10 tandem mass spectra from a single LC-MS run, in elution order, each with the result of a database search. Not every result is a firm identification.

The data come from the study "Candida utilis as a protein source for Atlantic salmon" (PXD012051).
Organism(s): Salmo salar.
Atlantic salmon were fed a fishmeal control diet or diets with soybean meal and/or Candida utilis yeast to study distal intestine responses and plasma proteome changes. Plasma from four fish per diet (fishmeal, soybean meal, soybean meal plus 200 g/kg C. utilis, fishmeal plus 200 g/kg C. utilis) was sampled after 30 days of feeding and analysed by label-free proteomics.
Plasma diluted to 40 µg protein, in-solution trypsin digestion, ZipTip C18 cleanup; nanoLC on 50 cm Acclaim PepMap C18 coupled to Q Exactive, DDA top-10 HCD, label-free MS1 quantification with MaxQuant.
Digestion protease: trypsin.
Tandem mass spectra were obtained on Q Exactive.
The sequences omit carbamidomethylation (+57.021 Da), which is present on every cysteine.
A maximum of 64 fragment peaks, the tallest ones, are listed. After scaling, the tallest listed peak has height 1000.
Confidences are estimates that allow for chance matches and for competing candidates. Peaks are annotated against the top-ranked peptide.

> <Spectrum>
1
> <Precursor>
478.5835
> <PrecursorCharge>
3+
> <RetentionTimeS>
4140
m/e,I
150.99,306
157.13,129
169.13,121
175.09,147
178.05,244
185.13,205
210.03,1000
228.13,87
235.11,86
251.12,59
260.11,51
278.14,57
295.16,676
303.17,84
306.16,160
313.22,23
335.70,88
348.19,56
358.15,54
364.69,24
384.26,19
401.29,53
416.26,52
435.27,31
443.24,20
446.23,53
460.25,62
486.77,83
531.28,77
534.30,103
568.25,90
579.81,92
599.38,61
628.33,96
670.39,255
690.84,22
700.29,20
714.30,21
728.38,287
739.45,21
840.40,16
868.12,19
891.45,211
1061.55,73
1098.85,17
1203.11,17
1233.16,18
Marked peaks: a2 (175.09) | b3 (260.11) | y6(2+) (364.69) | y7(2+) (446.23) | y9(2+) (531.28) | y4 (534.30) | y6 (728.38) | y7 (891.45) | y9 (1061.55)
Peptide: MAGLGLYGHYVRP (0.90)
Explained intensity: 18%; Neutral mass: 1432.729 Da

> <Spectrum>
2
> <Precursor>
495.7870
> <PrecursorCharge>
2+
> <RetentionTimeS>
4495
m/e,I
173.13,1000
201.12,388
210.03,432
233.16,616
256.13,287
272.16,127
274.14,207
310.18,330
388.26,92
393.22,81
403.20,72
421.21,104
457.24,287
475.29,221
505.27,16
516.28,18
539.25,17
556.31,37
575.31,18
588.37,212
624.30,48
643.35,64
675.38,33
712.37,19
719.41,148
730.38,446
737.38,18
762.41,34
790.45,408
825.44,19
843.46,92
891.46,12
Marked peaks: a2 (173.13) | b2 (201.12) | b3 (272.16) | y4 (388.26) | b4 (403.20) | y5 (475.29) | b5 (516.28) | y6 (588.37) | y7 (719.41) | y8 (790.45)
Peptide: SLAMLSLGAK (0.99)
Explained intensity: 46%; From protein: Alpha-1-antitrypsin homolog (LOC106608112, A0A1S3SAE4); Residues: 94-103; Neutral mass: 989.559 Da

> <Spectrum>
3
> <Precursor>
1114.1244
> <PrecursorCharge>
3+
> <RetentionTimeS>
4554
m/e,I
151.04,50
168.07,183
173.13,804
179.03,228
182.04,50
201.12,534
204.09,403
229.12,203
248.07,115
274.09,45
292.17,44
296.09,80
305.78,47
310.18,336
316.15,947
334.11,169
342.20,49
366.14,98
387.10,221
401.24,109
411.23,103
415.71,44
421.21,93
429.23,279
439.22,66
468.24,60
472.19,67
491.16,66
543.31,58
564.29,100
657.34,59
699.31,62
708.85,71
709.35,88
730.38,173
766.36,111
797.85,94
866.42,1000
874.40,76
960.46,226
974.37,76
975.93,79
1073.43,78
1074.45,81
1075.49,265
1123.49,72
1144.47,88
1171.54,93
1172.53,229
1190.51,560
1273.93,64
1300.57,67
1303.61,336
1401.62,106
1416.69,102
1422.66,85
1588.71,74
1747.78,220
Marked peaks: b2 (248.07) | b4 (491.16) | y5 (564.29) | y15(2+) (874.40) | y10 (1171.54) | y21(2+) (1172.53) | y11 (1300.57) | y12 (1401.62) | y15 (1747.78)
Peptide: SCQDVDECVTGTHTCSVTESCFNVQGGFR picked at isotope +3 (0.85)
Explained intensity: 10%; Neutral mass: 3339.351 Da (M+3 peak)

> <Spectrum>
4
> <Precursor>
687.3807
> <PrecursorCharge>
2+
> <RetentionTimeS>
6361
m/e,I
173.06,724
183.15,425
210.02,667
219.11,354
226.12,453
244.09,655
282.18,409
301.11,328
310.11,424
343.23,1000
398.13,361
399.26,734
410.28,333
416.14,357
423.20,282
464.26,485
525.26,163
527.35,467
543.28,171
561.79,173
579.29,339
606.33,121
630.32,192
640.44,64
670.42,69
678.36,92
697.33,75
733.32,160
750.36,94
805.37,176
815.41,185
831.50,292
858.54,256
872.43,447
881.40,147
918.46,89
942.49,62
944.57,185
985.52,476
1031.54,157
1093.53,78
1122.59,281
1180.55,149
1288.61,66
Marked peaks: y3 (343.23) | b5-H2O (525.26) | b5 (543.28) | b7 (805.37) | y7 (831.50) | b8 (918.46) | y8 (944.57) | b9 (1031.54)
Peptide: DADKIFDLLPVK (0.60)
Neutral mass: 1372.747 Da

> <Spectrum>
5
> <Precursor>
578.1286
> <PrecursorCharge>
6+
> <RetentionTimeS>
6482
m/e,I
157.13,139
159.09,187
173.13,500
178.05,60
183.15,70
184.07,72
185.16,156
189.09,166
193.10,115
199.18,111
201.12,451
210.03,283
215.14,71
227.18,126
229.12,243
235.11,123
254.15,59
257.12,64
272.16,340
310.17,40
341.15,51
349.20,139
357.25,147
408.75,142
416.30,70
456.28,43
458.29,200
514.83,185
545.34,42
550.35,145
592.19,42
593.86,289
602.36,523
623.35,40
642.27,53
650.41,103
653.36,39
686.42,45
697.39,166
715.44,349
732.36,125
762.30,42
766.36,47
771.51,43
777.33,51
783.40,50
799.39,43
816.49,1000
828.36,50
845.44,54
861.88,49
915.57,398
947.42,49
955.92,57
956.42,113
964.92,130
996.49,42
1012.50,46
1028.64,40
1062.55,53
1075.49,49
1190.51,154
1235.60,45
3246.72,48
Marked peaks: immonium W (159.09) | int. LS-CO (173.13) | b2 (189.09) | int. LS (201.12) | int. TL (215.14) | int. VE (229.12) | int. YA (235.11) | int. ALS-H2O (254.15) | int. ALS (272.16) | y7(2+) (408.75) | y3 (416.30) | y8(2+) (458.29) | y9(2+) (514.83) | y4 (545.34) | y10(2+) (550.35) | y11(2+) (593.86) | y5 (602.36) | b7 (642.27) | y12(2+) (650.41) | y6 (715.44) | b16-NH3(2+) (777.33) | y7 (816.49) | b8 (828.36) | y8 (915.57) | b20-H2O(2+) (955.92) | b20-NH3(2+) (956.42) | b20(2+) (964.92) | y9 (1028.64)
Peptide: TSTGGTHWGGNDDKGVEATGYALSALVTLGELKR picked at isotope +2 (0.90)
Explained intensity: 68%; From protein: Complement C3 (LOC106569365, A0A1S3LZ12); Residues: 1197-1230; Neutral mass: 3462.728 Da (M+2 peak)

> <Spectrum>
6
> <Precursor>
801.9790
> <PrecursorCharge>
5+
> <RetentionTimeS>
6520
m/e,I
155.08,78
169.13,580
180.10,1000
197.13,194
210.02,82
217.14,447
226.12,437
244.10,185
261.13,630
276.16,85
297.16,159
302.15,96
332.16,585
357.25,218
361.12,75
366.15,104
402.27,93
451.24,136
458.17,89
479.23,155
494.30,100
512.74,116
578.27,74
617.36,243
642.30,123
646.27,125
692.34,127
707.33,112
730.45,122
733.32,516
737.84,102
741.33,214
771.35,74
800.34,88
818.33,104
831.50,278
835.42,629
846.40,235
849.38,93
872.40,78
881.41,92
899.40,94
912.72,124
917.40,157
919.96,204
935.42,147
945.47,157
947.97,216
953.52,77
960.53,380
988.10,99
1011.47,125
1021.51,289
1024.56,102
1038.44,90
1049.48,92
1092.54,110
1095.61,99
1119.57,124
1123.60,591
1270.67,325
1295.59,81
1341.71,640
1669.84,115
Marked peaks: y3 (357.25) | y4 (494.30) | b8-H2O (818.33) | y16(2+) (835.42) | b9-H2O (917.40) | b9 (935.42) | y19(2+) (947.97) | y8 (953.52) | y20(2+) (1021.51) | y9 (1024.56) | y10 (1095.61) | y22(2+) (1119.57) | y16 (1669.84)
Peptide: TTGCSLSEVVNMDAEGNPVFGPAPGSDAFAAAMEKHPLK picked at isotope +3 (0.55); TTGCSLSEVVNMDAEGN(+0.98)PVFGPAPGSDAFAAAMEKHPLK picked at isotope +2 (0.25); TTGCSLSEVVN(+0.98)MDAEGNPVFGPAPGSDAFAAAMEKHPLK picked at isotope +2 (0.10)
Neutral mass: 4004.859 Da (M+3 peak)

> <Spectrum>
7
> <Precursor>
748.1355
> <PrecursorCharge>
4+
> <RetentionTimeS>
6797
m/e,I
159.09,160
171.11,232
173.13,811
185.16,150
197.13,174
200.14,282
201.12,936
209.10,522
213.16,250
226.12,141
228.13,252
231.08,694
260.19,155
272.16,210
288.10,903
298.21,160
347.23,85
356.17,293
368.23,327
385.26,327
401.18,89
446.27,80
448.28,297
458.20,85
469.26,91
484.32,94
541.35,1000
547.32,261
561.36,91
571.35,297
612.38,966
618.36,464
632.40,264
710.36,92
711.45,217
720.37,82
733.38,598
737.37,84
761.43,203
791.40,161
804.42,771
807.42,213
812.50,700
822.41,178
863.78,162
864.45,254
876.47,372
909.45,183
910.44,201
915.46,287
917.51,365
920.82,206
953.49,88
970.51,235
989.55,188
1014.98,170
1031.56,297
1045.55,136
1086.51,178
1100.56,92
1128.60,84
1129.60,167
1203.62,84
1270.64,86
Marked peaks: int. GLG (228.13) | b2 (231.08) | y2 (260.19) | b3 (288.10) | y3 (347.23) | b4 (401.18) | y4 (448.28) | b5 (458.20) | y5 (561.36) | y6 (632.40) | y7 (761.43) | y23(3+) (863.78) | y8 (876.47) | y9 (989.55) | y18(2+) (1031.56) | y20(2+) (1128.60)
Peptide: (+27.99)-MAGLGLYGHYVRPHVGTYLDEAITSIK (0.85)
Explained intensity: 23%; Neutral mass: 2988.513 Da

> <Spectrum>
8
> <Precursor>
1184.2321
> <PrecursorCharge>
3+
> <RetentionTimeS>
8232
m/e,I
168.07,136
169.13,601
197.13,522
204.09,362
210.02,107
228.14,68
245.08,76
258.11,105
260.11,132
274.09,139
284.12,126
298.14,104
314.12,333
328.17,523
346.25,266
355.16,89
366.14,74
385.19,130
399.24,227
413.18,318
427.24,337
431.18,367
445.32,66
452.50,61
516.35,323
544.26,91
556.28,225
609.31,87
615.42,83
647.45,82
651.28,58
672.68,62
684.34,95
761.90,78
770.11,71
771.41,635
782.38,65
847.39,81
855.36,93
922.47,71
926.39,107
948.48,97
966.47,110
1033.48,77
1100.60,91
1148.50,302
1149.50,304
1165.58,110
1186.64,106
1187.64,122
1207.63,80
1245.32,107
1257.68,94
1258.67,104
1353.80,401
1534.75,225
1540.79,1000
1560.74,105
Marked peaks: y3 (346.25) | y4 (445.32) | y5 (516.35) | y6 (615.42) | y15-H2O(2+) (761.90) | y11 (1186.64) | y11+i (1187.64) | y12 (1257.68) | y12+i (1258.67) | y15 (1540.79)
Peptide: CGLVPVMVEQYDADLCSAPGEASSYYAVAVAKK picked at isotope +2 (0.60)
Neutral mass: 3549.674 Da (M+2 peak)

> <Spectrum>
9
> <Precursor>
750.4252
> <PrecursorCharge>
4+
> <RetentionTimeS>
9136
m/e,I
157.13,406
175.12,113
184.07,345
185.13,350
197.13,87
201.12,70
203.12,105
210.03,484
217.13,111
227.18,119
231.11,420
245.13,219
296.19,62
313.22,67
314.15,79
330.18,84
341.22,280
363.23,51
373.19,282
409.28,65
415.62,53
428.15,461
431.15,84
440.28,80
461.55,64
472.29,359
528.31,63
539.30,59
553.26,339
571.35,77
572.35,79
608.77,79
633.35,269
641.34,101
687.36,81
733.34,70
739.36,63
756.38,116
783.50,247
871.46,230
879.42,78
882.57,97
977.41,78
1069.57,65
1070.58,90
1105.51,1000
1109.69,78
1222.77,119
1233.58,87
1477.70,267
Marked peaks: a2 (157.13) | b2 (185.13) | int. LGGI (341.22) | int. PFQ (373.19) | y9(2+) (553.26) | y10-NH3(2+) (608.77) | y5 (633.35) | y17(3+) (687.36) | y12(2+) (739.36) | y7 (879.42) | b17(2+) (882.57) | y9 (1105.51) | y10 (1233.58) | y12 (1477.70)
Peptide: LALGGILVSLDKLLLPFQPEMDGCIRK picked at isotope +2 (0.90)
Explained intensity: 42%; From protein: Sex hormone-binding globulin (shbg, A0A1S3N6W1); Residues: 169-195; Neutral mass: 2997.672 Da (M+2 peak)

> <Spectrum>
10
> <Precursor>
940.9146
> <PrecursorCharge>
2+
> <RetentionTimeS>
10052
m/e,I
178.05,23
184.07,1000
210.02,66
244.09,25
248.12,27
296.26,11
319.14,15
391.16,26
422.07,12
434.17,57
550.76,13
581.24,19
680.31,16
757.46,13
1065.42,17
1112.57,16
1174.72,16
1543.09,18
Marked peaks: y2 (248.12) | b2 (319.14) | b3 (434.17) | b4 (581.24) | b5 (680.31)
Peptide: (+43.01)-FQDFVSEYMLIGCTQ (0.40)
Neutral mass: 1879.815 Da